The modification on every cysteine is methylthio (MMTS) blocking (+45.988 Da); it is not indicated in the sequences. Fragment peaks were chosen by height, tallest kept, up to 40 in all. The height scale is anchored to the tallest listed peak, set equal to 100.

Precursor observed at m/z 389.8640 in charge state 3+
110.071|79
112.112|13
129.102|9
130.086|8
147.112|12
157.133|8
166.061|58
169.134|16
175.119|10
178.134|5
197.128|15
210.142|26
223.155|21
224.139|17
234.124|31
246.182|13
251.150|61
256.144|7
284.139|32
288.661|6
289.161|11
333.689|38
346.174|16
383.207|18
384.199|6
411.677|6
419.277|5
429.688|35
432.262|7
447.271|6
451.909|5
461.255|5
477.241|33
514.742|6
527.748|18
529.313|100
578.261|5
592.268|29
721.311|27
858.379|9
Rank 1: LWIYDTSNR
Reliability: 0.90
Modified residues: none | Chemical formula: C53H78N14O16 | Mass error: -1.6 ppm | Intensity explained: 12% | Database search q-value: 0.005 | Observed mass: 1166.570 Da
Peaks accounted for: 175.119 y1, 289.161 y2, 477.241 y4, 527.748 y8^2, 592.268 y5

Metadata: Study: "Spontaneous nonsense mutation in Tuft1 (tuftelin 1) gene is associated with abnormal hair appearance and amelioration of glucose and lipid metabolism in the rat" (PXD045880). Taxon: Rattus norvegicus. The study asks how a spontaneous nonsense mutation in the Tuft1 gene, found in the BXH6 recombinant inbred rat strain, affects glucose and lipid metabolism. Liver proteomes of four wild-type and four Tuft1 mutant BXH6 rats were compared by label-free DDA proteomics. Proteins were proteolysed with trypsin. The spectra come from Orbitrap Exploris 480, and fragmentation was by HCD.